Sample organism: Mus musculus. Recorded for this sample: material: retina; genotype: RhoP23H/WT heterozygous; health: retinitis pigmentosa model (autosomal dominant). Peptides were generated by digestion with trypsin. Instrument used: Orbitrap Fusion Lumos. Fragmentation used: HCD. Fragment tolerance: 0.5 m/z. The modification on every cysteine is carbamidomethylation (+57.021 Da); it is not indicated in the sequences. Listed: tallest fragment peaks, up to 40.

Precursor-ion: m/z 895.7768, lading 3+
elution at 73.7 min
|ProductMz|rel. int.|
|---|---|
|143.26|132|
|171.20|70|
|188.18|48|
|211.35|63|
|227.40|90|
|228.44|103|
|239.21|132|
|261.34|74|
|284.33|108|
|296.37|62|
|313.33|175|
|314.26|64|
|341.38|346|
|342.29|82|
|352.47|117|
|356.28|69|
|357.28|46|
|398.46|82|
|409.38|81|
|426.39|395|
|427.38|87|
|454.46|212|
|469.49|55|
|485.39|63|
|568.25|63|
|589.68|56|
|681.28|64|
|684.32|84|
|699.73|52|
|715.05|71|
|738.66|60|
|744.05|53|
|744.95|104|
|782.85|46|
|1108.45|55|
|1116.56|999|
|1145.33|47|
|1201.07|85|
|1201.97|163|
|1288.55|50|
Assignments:
  261.34 y2+ +NK
  398.46 y3+ +H
  469.49 y4+ +A
  684.32 y6+ +NT
  1201.07 y21++
  171.20 b2+ +GL
  284.33 b3+ +L
  341.38 b4+ +G
  454.46 b5+ +L
  143.26 a2+
  313.33 a4+
  426.39 a5+
Ranking:
  GLLGLPEEETELDNLTEFNTAHNK isolated at M+1 (75%)
  GLLGLPEEETELDN[Deamidated]LTEFNTAHNK (10%)
Precursor neutral mass: 2684.309 Da (M+1 peak)